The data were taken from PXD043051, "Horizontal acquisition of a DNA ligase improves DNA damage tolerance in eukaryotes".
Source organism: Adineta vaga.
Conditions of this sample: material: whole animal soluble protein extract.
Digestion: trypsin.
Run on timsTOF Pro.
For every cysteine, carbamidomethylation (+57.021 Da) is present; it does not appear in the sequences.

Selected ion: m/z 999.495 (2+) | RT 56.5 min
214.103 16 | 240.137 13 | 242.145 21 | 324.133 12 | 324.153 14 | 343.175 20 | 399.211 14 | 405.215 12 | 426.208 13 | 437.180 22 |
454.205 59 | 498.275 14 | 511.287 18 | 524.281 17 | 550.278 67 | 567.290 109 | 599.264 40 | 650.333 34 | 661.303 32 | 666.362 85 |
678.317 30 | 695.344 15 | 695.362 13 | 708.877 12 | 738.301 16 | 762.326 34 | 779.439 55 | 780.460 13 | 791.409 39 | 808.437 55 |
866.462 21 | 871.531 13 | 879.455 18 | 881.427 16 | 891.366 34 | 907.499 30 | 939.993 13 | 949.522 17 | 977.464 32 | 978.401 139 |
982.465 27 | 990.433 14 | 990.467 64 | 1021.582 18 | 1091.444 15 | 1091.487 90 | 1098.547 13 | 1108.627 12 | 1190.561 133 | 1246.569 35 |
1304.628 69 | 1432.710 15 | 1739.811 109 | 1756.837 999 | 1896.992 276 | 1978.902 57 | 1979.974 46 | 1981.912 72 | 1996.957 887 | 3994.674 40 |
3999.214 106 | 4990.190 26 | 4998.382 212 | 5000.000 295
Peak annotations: 242.145 (b2), 454.205 (internal QPNN), 567.290 (b5), 666.362 (internal PNNQIV), 678.317 (b6-NH3), 695.344 (b6), 791.409 (b7-NH3), 808.437 (b7), 907.499 (b8), 978.401 (y7), 1091.487 (y8), 1190.561 (y9), 1739.811 (y14-NH3), 1756.837 (y14)
Putative IDs:
- LQPNNQIVLTEYYSCR (prob. 0.90)
Modifications: only the fixed ones
Elemental formula: C87H136N24O28S
Share of listed intensity explained: 39%
Backbone bonds with an ion: 6 of 15
Order not fixed by the main ion series: L1-Q2, P3-N5, T10-R16